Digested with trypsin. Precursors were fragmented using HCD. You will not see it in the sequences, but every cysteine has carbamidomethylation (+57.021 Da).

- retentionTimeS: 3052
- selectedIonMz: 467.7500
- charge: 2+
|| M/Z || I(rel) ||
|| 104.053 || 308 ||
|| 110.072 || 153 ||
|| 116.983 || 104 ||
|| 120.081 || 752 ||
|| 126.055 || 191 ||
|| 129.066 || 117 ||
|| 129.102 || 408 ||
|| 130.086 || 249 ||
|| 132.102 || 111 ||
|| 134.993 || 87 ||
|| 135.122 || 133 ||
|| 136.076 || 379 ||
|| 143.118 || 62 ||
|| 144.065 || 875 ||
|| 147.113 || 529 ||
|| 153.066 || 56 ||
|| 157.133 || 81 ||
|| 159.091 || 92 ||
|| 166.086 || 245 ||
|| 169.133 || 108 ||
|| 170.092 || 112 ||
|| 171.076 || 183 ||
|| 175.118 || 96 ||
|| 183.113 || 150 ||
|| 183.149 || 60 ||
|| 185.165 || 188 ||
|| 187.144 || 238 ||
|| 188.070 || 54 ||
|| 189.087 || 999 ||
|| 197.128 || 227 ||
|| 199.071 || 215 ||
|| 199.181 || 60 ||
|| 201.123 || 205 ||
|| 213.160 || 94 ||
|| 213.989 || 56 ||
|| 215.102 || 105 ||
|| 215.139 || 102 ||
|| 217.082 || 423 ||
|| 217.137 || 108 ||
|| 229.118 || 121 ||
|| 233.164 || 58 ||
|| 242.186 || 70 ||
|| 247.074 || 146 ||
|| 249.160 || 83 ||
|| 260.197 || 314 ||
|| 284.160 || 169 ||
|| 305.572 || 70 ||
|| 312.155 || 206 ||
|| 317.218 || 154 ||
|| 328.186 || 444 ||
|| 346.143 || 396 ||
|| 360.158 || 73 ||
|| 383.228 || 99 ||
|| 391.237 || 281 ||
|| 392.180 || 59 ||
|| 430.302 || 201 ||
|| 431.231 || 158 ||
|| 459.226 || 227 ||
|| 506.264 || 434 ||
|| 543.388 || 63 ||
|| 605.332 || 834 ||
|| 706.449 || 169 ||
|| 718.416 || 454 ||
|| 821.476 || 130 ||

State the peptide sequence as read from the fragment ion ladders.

The precursor at m/z 467.7500, charge 2+, has a neutral mass of 933.485 Da.

For the y series, read from the C-terminus and start from water plus a proton (19.018):
y1 147.113: +128.095 = K
y2 260.197: +113.084 = L/I
y3 391.237: +131.040 = M
y4 506.264: +115.027 = D
y5 605.332: +99.068 = V
y6 718.416: +113.084 = L/I
Step from the last y ion to MH+: 216.08 = maybe D + T, or E + S; order not shown

These steps get as far as [216.08 Da]LVDMLK, leaving the gaps open. Mass does not tell L from I, so L stands for either.

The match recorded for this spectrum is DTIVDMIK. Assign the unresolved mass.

216.08 = DT (calculated 216.075)
The whole peptide comes to 933.484 Da, against 933.485 measured.

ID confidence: almost certain
Peaks accounted for:
104.05: imm M
129.10: y1-H2O
130.09: y1-NH3
147.11: y1
189.09: a2
199.07: b2-H2O
217.08: b2
242.19: y2-H2O
260.20: y2
312.16: b3-H2O
328.19: int IVD
346.14: int VDM
360.16: int DMI
391.24: y3
459.23: int IVDM
506.26: y4
605.33: y5
718.42: y6